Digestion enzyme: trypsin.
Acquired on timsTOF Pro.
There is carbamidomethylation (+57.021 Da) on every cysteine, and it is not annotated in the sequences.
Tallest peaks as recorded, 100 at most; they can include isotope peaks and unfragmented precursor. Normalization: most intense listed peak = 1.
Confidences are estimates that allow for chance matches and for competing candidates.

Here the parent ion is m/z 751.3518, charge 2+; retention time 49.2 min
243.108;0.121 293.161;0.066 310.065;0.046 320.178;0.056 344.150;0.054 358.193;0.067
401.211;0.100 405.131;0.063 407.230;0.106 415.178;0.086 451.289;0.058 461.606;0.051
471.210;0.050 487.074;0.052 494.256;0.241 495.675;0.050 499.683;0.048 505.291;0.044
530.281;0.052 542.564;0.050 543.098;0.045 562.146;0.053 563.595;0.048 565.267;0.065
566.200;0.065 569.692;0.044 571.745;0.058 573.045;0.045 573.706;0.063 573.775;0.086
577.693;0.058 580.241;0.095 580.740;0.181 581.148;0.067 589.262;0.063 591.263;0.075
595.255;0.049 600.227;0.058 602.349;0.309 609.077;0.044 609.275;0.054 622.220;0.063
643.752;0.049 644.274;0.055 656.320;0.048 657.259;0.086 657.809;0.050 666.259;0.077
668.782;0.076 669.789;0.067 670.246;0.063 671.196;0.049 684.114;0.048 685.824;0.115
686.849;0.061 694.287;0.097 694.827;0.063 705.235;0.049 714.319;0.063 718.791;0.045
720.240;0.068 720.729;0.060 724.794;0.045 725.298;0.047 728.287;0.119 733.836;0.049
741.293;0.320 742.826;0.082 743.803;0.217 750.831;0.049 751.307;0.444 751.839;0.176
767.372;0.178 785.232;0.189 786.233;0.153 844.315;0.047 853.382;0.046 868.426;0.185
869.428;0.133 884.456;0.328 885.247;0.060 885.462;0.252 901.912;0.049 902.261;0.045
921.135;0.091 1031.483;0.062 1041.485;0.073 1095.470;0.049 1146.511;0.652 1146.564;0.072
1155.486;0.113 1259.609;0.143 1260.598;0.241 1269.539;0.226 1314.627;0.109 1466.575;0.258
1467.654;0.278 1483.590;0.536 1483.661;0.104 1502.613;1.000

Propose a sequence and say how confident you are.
{"NQIDYTCISPYK": 0.99}

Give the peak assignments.
243.11 is b2+; 407.23 is y3+; 471.21 is b4+; 494.26 is y4+; 685.82 is y11-NH3++; 742.83 is parent-NH3++; 767.37 is y6+; 868.43 is y7+; 869.43 is y7+ iso1; 1031.48 is y8+; 1095.47 is b9+; 1146.51 is y9+; 1259.61 is y10+

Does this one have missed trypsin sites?
Zero.

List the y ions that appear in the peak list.
y3, y4, y6, y7, y8, y9 and y10.